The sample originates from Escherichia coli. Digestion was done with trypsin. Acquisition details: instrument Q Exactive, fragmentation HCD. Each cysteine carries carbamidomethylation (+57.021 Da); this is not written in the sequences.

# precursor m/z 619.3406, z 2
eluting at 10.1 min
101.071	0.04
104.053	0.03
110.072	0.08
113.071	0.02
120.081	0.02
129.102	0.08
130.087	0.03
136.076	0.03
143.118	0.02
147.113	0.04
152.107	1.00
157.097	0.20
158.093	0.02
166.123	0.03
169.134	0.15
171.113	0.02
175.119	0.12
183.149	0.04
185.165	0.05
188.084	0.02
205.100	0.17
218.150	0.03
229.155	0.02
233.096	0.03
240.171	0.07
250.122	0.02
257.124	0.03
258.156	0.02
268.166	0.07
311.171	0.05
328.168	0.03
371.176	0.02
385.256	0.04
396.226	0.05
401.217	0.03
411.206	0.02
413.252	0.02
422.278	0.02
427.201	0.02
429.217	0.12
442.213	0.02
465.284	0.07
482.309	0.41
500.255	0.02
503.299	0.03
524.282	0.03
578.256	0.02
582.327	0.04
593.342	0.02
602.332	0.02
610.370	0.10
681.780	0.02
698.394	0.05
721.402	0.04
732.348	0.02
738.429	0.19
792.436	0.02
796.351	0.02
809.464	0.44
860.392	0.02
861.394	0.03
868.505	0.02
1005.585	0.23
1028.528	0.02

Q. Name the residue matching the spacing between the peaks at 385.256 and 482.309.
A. The match is proline (P): gap 97.053, residue mass 97.053.

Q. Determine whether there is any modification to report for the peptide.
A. The answer is yes: crotonylation on K3.

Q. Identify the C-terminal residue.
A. Arginine [R].

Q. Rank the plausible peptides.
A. TMK[Crotonyl]AQQPPIR
How sure: 0.99
Other candidates: nothing close

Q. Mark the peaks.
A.
* 101.071 = Imm-Q
* 104.053 = Imm-M
* 158.093 = y1-NH3
* 175.119 = y1
* 205.100 = a2
* 233.096 = b2
* 240.171 = internal K[Crotonyl]A-CO
* 257.124 = internal QQ
* 268.166 = internal K[Crotonyl]A
* 328.168 = internal MK[Crotonyl]
* 385.256 = y3
* 396.226 = internal K[Crotonyl]AQ
* 411.206 = b3-H2O
* 429.217 = b3
* 465.284 = y4-NH3
* 482.309 = y4
* 500.255 = b4
* 503.299 = y8^2
* 524.282 = internal K[Crotonyl]AQQ
* 593.342 = y5-NH3
* 610.370 = y5
* 721.402 = y6-NH3
* 738.429 = y6
* 792.436 = y7-NH3
* 809.464 = y7
* 1005.585 = y8

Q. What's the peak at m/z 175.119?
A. The ion at m/z 175.119 is y1, corresponding to the last residue (R), charge 1+.